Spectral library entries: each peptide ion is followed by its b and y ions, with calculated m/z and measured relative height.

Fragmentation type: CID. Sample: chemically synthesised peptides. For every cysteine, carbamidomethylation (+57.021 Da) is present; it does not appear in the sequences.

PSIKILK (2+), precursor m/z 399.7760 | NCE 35
- 147.113  23 y1
- 185.092  38 b2
- 260.197  15 y2
- 270.181  3 b5^2+
- 298.176  11 b3
- 307.734  1 y5^2+
- 326.723  5 b6^2+
- 351.250  17 y6^2+
- 373.281  19 y3
- 426.271  20 b4
- 501.376  32 y4
- 539.355  31 b5
- 614.460  80 y5
- 652.439  96 b6
- 701.492  100 y6

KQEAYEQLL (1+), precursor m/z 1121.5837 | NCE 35
- 386.203  2 b3
- 457.241  3 b4
- 620.304  12 b5
- 736.388  1 y6
- 749.346  25 b6
- 865.430  1 y7
- 877.405  26 b7
- 990.489  100 b8
- 993.489  6 y8

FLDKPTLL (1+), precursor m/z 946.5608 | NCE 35
- 376.187  12 b3
- 443.286  12 y4
- 504.282  12 b4
- 571.381  11 y5
- 601.334  3 b5
- 686.408  9 y6
- 702.382  8 b6
- 815.466  100 b7

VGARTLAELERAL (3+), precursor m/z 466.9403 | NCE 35
- 157.097  3 b2
- 203.139  3 y2
- 243.145  2 b5^2+
- 244.645  2 y4^2+
- 299.687  6 b6^2+
- 301.187  42 y5^2+
- 335.206  14 b7^2+
- 359.240  22 y3
- 365.708  7 y6^2+
- 384.235  3 b4
- 399.727  61 b8^2+
- 401.227  19 y7^2+
- 456.269  55 b9^2+
- 457.769  9 y8^2+
- 488.283  100 y4
- 520.790  11 b10^2+
- 586.343  2 y10^2+
- 598.367  26 b6
- 601.367  72 y5
- 621.862  19 y11^2+
- 634.359  51 b12^2+
- 650.373  48 y12^2+
- 669.404  37 b7
- 730.409  29 y6
- 798.447  37 b8
- 801.446  10 y7
- 911.531  1 b9

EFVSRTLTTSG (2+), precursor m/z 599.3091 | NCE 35
- 264.119  20 y3
- 277.118  11 b2
- 310.164  5 b5^2+
- 360.687  2 b6^2+
- 365.167  36 y4
- 368.203  5 y7^2+
- 376.187  7 b3
- 411.719  5 y8^2+
- 461.254  14 y9^2+
- 463.219  5 b4
- 467.753  9 b8^2+
- 478.251  16 y5
- 518.277  23 b9^2+
- 534.788  86 y10^2+
- 561.793  100 b10^2+
- 579.298  16 y6
- 619.320  11 b5
- 720.367  9 b6
- 735.400  11 y7
- 822.432  36 y8
- 833.452  70 b7
- 921.500  30 y9
- 934.499  43 b8
- 1035.547  16 b9